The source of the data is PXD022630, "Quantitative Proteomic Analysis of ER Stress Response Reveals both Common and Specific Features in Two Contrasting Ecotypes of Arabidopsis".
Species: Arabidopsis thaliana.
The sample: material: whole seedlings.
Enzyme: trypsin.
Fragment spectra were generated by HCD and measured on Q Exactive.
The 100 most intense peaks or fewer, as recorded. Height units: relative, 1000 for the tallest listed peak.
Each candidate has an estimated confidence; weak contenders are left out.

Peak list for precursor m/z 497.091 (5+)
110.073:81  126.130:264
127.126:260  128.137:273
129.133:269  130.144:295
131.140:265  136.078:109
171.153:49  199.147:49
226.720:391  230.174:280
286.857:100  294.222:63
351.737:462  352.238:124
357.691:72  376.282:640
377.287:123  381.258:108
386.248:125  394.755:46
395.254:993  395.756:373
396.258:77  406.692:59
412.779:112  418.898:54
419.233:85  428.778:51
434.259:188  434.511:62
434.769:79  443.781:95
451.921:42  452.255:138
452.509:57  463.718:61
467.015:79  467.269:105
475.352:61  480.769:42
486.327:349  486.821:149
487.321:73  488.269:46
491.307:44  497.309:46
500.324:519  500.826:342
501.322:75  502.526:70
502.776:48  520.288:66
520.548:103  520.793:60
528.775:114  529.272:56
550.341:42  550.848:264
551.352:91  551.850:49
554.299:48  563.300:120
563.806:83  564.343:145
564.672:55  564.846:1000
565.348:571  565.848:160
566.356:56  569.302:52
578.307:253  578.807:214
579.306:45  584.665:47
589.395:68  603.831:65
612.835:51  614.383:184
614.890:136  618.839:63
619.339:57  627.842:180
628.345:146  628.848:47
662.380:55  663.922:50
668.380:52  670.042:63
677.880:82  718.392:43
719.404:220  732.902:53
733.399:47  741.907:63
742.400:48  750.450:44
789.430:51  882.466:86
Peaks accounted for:
mz,ion
376.282,y(1)+ +K[TMT6plex]
475.352,y(2)+ +V
589.395,y(4)+ +GG
528.775,y(8)++
578.307,y(9)++ +V
627.842,y(10)++ +V
741.907,y(12)++ +EV
294.222,b(1)++ +[TMT6plex]-K[TMT6plex]
351.737,b(2)++ +D
395.254,b(3)++ +S
443.781,b(4)++ +P
500.324,b(5)++ +L
564.846,b(6)++ +E
614.383,b(7)++ +V
663.922,b(8)++ +V
406.692,y(6)-NH3++
463.718,y(7)-NH3++
569.302,y(9)-H2O++
618.839,y(10)-H2O++
732.902,y(12)-H2O++
789.430,y(13)-H2O++
386.248,b(3)-H2O++
171.153,int. VV-CO
199.147,int. VV
230.174,tag ion
126.130,reporter ion
127.126,reporter ion
128.137,reporter ion
129.133,reporter ion
130.144,reporter ion
131.140,reporter ion
352.238,b(2)++ M+1
377.287,y(1)+ M+1
395.756,b(3)++ M+1
396.258,b(3)++ M+2
500.826,b(5)++ M+1
501.322,b(5)++ M+2
529.272,y(8)++ M+1
565.348,b(6)++ M+1
565.848,b(6)++ M+2
566.356,b(6)++ M+3
578.807,y(9)++ M+1
579.306,y(9)++ M+2
614.890,b(7)++ M+1
619.339,y(10)-H2O++ M+1
628.345,y(10)++ M+1
628.848,y(10)++ M+2
733.399,y(12)-H2O++ M+1
742.400,y(12)++ M+1
Ranked matches:
- [TMT6plex]-K[TMT6plex]DSPLEVVVLNDSGGVK[TMT6plex], carrying a calcium ion in place of two protons (+37.947 Da) at an undetermined site | 0.90